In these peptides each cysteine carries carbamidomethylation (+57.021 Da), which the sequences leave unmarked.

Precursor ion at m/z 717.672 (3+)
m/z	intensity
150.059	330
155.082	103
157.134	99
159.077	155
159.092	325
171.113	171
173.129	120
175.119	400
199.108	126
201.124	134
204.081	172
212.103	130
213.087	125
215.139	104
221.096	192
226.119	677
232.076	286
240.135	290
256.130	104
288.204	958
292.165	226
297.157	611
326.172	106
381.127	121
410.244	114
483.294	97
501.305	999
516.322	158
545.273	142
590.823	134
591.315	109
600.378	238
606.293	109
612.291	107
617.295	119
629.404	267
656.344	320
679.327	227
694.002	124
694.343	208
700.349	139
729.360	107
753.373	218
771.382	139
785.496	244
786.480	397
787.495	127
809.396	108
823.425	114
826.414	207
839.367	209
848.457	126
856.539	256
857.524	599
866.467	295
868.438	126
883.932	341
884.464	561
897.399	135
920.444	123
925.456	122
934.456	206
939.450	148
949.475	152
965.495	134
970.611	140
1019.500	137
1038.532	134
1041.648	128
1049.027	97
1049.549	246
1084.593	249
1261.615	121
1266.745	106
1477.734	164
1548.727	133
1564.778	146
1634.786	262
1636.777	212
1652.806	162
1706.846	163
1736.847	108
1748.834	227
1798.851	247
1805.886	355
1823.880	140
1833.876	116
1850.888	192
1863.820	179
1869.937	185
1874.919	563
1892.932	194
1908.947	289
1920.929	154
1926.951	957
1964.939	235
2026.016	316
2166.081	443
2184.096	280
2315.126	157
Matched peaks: no ion series assigned
Assignment: no confident match
Measured neutral mass: 2149.994 Da

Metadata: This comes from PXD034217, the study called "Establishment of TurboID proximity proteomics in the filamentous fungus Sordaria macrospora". Sample: Sordaria macrospora. Mycelium ground in liquid nitrogen, lysed, SDS-denatured; biotinylated proteins enriched on Strep-Tactin Sepharose, short SDS-PAGE, in-gel trypsin digest, C18 StageTips; nanoLC C18 50 cm, Q Exactive HF, HCD, label-free quantification (MaxQuant). Experimental condition: material: mycelium; medium: Sordaria Westergaard's medium with 50 nM biotin and 40 mg/L arginine; time: 4 days growth; treatment: biotin boost 10 µM, 30 min; extract: biotin affinity purification (Strep-Tactin). Digestion: trypsin. The mass spectrometer used for acquisition was Q Exactive HF. Multiply charged fragments may be listed at their singly charged m/z, since the data were charge-deconvoluted.